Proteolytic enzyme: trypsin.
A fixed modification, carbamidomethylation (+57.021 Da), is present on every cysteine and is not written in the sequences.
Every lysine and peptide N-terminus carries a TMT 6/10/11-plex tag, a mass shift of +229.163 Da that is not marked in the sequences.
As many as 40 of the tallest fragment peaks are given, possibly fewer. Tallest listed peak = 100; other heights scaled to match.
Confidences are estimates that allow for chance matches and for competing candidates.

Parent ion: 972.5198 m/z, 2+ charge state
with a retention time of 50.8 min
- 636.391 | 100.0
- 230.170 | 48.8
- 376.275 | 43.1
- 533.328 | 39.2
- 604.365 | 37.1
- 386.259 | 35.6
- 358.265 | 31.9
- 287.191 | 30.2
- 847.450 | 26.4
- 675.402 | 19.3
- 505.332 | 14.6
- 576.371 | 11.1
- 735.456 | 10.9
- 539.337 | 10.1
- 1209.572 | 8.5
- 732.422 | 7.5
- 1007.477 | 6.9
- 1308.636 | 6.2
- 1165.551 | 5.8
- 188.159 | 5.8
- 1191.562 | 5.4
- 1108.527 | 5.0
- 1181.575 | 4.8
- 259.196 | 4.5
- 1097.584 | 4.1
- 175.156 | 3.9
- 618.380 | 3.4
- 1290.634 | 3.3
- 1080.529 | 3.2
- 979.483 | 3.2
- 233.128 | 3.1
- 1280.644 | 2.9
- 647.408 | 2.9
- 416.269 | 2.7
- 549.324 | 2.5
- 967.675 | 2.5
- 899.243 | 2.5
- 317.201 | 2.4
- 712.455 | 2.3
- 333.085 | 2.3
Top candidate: GVFAAGDCTTVPYK (99%)
Mods: only the fixed ones
Calculated mass: 1943.0228 Da
Error: +1.1 ppm
Matched intensity: 94%
Cleavages seen: 13 of 13
Explained peaks: tag ion 230.170, a1+ 259.196, b1+ 287.191, internal-GDC 333.085, a2+ 358.265, y1+ 376.275, b2+ 386.259, a3+ 505.332, b3+ 533.328, y2+ 539.337, a4+ 576.371, b4+ 604.365, y3-H2O+ 618.380, y3+ 636.391, a5+ 647.408, b5+ 675.402, b6+ 732.422, y4+ 735.456, b7+ 847.450, a8+ 979.483, b8+ 1007.477, a9+ 1080.529, y7+ 1097.584, b9+ 1108.527, a10+ 1181.575, b10-H2O+ 1191.562, b10+ 1209.572, a11+ 1280.644, b11-H2O+ 1290.634, b11+ 1308.636